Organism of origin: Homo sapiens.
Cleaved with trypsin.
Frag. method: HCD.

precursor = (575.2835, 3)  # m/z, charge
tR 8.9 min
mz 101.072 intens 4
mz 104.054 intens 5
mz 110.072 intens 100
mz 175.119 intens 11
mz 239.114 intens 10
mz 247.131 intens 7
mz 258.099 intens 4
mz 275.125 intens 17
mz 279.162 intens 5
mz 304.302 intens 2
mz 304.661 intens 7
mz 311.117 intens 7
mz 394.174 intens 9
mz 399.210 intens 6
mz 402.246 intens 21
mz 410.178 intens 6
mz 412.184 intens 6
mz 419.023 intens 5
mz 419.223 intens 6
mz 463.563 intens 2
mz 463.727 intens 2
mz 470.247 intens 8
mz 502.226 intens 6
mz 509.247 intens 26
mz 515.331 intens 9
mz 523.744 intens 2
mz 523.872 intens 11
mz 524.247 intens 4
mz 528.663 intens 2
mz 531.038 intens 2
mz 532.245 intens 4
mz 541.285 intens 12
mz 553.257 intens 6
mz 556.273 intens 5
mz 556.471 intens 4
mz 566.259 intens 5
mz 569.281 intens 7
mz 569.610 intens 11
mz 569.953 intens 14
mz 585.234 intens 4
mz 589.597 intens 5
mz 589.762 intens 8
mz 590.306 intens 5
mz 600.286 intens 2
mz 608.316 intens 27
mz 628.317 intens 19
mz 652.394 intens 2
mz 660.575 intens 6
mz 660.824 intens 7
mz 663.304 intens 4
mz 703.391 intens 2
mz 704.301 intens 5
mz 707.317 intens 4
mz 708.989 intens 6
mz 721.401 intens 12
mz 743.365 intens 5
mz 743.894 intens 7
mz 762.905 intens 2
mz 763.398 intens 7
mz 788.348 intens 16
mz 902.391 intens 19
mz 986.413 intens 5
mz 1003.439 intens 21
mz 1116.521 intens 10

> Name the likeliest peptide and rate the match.
#1 HTGNVVITNC[Carbamidomethyl]SAAHSR, probability 0.99

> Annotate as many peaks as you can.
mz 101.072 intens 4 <unknown>
mz 104.054 intens 5 <unknown>
mz 110.072 intens 100 <imm H>
mz 175.119 intens 11 <y1>
mz 239.114 intens 10 <b2>
mz 247.131 intens 7 <unknown>
mz 258.099 intens 4 <unknown>
mz 275.125 intens 17 <unknown>
mz 279.162 intens 5 <unknown>
mz 304.302 intens 2 <unknown>
mz 304.661 intens 7 <b6²⁺>
mz 311.117 intens 7 <unknown>
mz 394.174 intens 9 <unknown>
mz 399.210 intens 6 <y3>
mz 402.246 intens 21 <unknown>
mz 410.178 intens 6 <b4>
mz 412.184 intens 6 <unknown>
mz 419.023 intens 5 <unknown>
mz 419.223 intens 6 <unknown>
mz 463.563 intens 2 <unknown>
mz 463.727 intens 2 <unknown>
mz 470.247 intens 8 <y4>
mz 502.226 intens 6 <y9²⁺>
mz 509.247 intens 26 <b5>
mz 515.331 intens 9 <unknown>
mz 523.744 intens 2 <unknown>
mz 523.872 intens 11 <unknown>
mz 524.247 intens 4 <unknown>
mz 528.663 intens 2 <unknown>
mz 531.038 intens 2 <unknown>
mz 532.245 intens 4 <unknown>
mz 541.285 intens 12 <y5>
mz 553.257 intens 6 <unknown>
mz 556.273 intens 5 <unknown>
mz 556.471 intens 4 <unknown>
mz 566.259 intens 5 <unknown>
mz 569.281 intens 7 <prec-H2O³⁺>
mz 569.610 intens 11 <prec-NH3³⁺>
mz 569.953 intens 14 <unknown>
mz 585.234 intens 4 <unknown>
mz 589.597 intens 5 <unknown>
mz 589.762 intens 8 <unknown>
mz 590.306 intens 5 <b6-H2O>
mz 600.286 intens 2 <unknown>
mz 608.316 intens 27 <b6>
mz 628.317 intens 19 <y6>
mz 652.394 intens 2 <unknown>
mz 660.575 intens 6 <unknown>
mz 660.824 intens 7 <unknown>
mz 663.304 intens 4 <unknown>
mz 703.391 intens 2 <b7-H2O>
mz 704.301 intens 5 <unknown>
mz 707.317 intens 4 <unknown>
mz 708.989 intens 6 <unknown>
mz 721.401 intens 12 <b7>
mz 743.365 intens 5 <y14²⁺>
mz 743.894 intens 7 <unknown>
mz 762.905 intens 2 <unknown>
mz 763.398 intens 7 <unknown>
mz 788.348 intens 16 <y7>
mz 902.391 intens 19 <y8>
mz 986.413 intens 5 <y9-NH3>
mz 1003.439 intens 21 <y9>
mz 1116.521 intens 10 <y10>